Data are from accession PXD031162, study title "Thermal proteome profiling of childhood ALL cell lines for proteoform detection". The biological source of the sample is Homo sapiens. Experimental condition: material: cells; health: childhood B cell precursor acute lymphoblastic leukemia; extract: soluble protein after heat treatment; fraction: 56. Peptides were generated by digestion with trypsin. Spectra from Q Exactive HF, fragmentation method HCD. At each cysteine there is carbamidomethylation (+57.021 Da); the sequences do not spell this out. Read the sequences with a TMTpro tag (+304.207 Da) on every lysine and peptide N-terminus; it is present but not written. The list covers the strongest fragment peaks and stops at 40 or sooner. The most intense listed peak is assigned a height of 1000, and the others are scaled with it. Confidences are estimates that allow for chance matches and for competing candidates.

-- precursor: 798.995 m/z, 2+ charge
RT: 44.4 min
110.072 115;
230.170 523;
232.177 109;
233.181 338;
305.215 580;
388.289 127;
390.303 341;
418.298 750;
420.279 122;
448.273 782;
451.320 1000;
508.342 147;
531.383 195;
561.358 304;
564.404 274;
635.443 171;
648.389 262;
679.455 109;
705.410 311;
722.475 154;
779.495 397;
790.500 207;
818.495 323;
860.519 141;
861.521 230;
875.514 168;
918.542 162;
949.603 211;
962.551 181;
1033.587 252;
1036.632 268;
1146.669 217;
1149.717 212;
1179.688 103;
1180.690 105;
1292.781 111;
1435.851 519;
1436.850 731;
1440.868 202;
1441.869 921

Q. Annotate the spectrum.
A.
305.22 whole tag
420.28 a1+
448.27 b1+
451.32 y1+
561.36 b2+
564.40 y2+
635.44 y3+
648.39 b3+
705.41 b4+
722.48 y4+
779.50 y5+
790.50 a5+
818.50 b5+
875.51 b6+
949.60 y7+
962.55 b7+
1033.59 b8+
1036.63 y8+
1146.67 b9+
1149.72 y9+

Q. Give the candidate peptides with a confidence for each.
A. E(me)LSGLGSALK [highly likely, 90%]

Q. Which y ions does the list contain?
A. y1, y2, y3, y4, y5, y7, y8 and y9.

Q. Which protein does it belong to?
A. Very long-chain specific acyl-CoA dehydrogenase, mitochondrial (ACADVL, P49748), residues 483 to 492.